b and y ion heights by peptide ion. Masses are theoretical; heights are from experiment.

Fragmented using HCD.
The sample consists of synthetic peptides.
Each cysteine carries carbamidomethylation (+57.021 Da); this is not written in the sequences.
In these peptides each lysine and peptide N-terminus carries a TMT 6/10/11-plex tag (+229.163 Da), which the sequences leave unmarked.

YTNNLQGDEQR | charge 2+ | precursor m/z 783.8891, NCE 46
175.119 [100] y1+
303.178 [89] y2+
393.234 [62] b1+
432.220 [66] y3+
494.281 [32] b2+
547.247 [6] y4+
604.269 [13] y5+
608.324 [55] b3+
722.367 [80] b4+
732.327 [7] y6+
835.451 [13] b5+
845.411 [8] y7+
959.454 [5] y8+
963.510 [3] b6+
1020.531 [3] b7+
1073.497 [5] y9+
1135.558 [4] b8+
1174.545 [5] y10+

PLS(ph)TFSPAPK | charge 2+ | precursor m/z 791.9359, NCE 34
327.223 [3] b1+
376.276 [33] y1+
440.307 [23] b2+
473.328 [100] y2+
544.366 [5] y3+
641.418 [40] y4+
728.450 [23] y5+
875.519 [6] y6+
976.567 [6] y7+

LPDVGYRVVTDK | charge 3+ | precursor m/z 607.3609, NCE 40
343.254 [74] b1+
376.276 [58] y1+
440.307 [2] b2+
473.798 [2] y6++
491.303 [16] y2+
515.798 [11] b7++
555.334 [78] b3+
565.332 [1] b8++
583.840 [5] y8++
592.350 [41] y3+
633.374 [100] y9++
654.402 [12] b4+
690.888 [4] y10++
691.419 [32] y4+
711.424 [30] b5+
722.904 [16] b11++
739.414 [49] y11++
790.487 [22] y5+
874.487 [6] b6+
1030.588 [2] b7+
1166.673 [1] y8+
1477.821 [1] y11+

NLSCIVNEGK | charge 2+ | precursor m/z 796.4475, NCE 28
344.213 [51] b1+
376.276 [19] y1+
433.297 [100] y2+
457.297 [62] b2+
544.329 [35] b3+
562.340 [27] y3+
676.383 [69] y4+
704.360 [37] b4+
775.451 [70] y5+
817.444 [46] b5+
888.535 [29] y6+
916.512 [56] b6+
1030.555 [17] b7+
1048.566 [30] y7+
1135.598 [61] y8+
1159.598 [56] b8+
1216.619 [9] b9+
1248.682 [22] y9+

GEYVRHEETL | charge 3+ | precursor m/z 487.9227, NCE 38
132.102 [42] y1+
233.150 [29] y2+
287.192 [5] b1+
416.234 [28] b2+
417.737 [68] b5++
486.267 [86] b6++
550.788 [80] b7++
579.298 [21] b3+
615.309 [100] b8++
665.833 [12] b9++
678.366 [10] b4+
784.395 [4] y6+
834.467 [9] b5+
1046.526 [2] y8+

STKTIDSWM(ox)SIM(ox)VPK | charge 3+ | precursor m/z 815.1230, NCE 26
317.202 [3] b1+
376.276 [14] y1+
416.762 [3] y5++
438.781 [2] b4++
473.328 [100] y2+
495.323 [5] b5++
533.796 [3] y7++
552.837 [72] b6++
572.397 [19] y3+
596.353 [9] b7++
689.393 [20] b8++
719.432 [27] y4+
762.910 [33] b9++
806.426 [31] b10++
832.516 [5] y5+
862.968 [37] b11++
919.548 [10] y6+
936.486 [29] b12++
986.020 [33] b13++
1104.667 [3] b6+
1339.695 [5] y9+

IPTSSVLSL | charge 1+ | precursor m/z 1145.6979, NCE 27
332.218 [1] y3+
343.254 [100] b1+
440.307 [2] b2+
541.355 [11] b3+
628.387 [14] b4+
715.419 [24] b5+
803.451 [95] y8+
814.487 [66] b6+
927.571 [74] b7+
1014.603 [40] b8+

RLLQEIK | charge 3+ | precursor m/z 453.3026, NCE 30
193.639 [17] b1++
245.184 [10] y2++
250.181 [11] b2++
306.723 [15] b3++
370.753 [23] b4++
373.734 [3] y4++
376.276 [100] y1+
386.271 [7] b1+
430.276 [2] y5++
435.274 [62] b5++
489.360 [94] y2+
491.816 [14] b6++
499.355 [3] b2+
612.439 [15] b3+
618.402 [65] y3+
740.498 [5] b4+
746.461 [17] y4+
859.545 [7] y5+
869.541 [15] b5+
972.629 [4] y6+
982.625 [7] b6+

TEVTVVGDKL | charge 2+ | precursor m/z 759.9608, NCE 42
331.218 [43] b1+
460.260 [100] b2+
489.360 [82] y2+
559.329 [42] b3+
604.387 [7] y3+
660.377 [62] b4+
661.408 [36] y4+
694.414 [3] b9++
759.445 [35] b5+
760.477 [42] y5+
858.513 [15] b6+
859.545 [11] y6+
915.535 [3] b7+
960.593 [11] y7+
1030.562 [13] b8+
1059.661 [4] y8+
1188.704 [3] y9+